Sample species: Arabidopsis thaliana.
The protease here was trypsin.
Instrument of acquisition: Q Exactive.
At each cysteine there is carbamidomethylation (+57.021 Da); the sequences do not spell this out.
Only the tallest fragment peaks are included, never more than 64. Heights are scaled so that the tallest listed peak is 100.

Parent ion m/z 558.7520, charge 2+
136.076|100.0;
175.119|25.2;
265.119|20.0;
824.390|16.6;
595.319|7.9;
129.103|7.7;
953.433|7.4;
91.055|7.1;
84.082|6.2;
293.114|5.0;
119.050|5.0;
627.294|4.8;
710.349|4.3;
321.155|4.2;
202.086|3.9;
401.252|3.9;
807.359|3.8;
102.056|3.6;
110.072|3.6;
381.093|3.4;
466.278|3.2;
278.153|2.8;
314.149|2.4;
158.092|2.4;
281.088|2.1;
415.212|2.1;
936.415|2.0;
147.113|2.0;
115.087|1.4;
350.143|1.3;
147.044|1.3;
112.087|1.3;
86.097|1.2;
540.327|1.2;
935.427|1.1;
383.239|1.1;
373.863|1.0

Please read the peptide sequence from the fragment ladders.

Precursor neutral mass is 1115.489 Da (m/z 558.7520, charge state 2+).

y series, C-terminal residue first, counted from water plus a proton (19.018):
y1 175.119: +156.101 = R
y3 466.278: +291.159 = a mass that would fit K + Y
y4 595.319: +129.041 = E
y5 710.349: +115.030 = D
y6 824.390: +114.041 = N
y7 953.433: +129.043 = E
From the final y ion to the full peptide (MH+): 163.06 = Y

From these steps alone: YENDE{291.159}R.

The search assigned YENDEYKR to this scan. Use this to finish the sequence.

291.159 Da is YK, whose residues add up to 291.158.
Calculated mass 1115.488 Da; observed 1115.489 Da.

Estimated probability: 99%
Ions assigned: [(175.119, "y1"), (466.278, "y3"), (595.319, "y4"), (710.349, "y5"), (824.390, "y6"), (953.433, "y7"), (293.114, "b2"), (158.092, "y1-NH3"), (807.359, "y6-NH3"), (935.427, "y7-H2O"), (936.415, "y7-NH3"), (265.119, "a2"), (84.082, "K-NH3 immonium"), (102.056, "E immonium"), (112.087, "R-NH3 immonium"), (136.076, "Y immonium")]